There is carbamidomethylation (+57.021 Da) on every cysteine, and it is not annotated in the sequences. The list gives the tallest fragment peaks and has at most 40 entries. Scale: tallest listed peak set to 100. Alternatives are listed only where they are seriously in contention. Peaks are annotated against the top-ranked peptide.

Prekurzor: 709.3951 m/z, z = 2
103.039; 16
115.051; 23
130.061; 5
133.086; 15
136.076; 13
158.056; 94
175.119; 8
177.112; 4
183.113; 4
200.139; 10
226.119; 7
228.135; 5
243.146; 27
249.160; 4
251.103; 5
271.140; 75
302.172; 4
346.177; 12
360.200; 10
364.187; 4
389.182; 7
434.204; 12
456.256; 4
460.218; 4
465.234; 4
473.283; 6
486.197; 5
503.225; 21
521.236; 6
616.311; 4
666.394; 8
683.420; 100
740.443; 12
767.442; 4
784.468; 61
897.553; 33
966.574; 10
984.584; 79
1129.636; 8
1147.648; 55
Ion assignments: {"175.119": "y_1", "360.200": "y_3", "473.283": "y_4", "683.420": "y_6", "784.468": "y_7", "897.553": "y_8", "984.584": "y_9", "1147.648": "y_10", "158.056": "b_1", "271.140": "b_2", "434.204": "b_3", "521.236": "b_4", "456.256": "y_4-NH3", "666.394": "y_6-NH3", "767.442": "y_7-NH3", "966.574": "y_9-H2O", "1129.636": "y_10-H2O", "503.225": "b_4-H2O", "616.311": "b_5-H2O", "130.061": "a_1", "243.146": "a_2", "251.103": "int YS", "302.172": "int SLT", "346.177": "int IYS-H2O", "364.187": "int IYS", "465.234": "int YSLT", "136.076": "immonium Y"}
Top hit: (+43.01)-NIYSLTPLLGQR
Probability correct: 0.90
Chemical formula: C63H104N18O19
From protein: Epoxide hydrolase 1 (Ephx1, Q9D379)

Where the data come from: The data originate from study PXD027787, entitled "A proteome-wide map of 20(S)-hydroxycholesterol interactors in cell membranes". In terms of species, the sample is from Mus musculus. A biotinylated, photoreactive chemoproteomics probe mimicking the osteogenic oxysterol 20(S)-hydroxycholesterol was used to map its protein interactors in membranes of living mouse fibroblasts. Probe pulldowns with competition by 20(S)-hydroxycholesterol and related sterols were quantified by TMT multiplexing or label-free analysis. The sample: strain: NIH3T3; material: cell lysate; extract: biotinylated 20(S)-hydroxycholesterol probe pulldown. Protein digestion was performed with trypsin. Method used for fragmentation: HCD.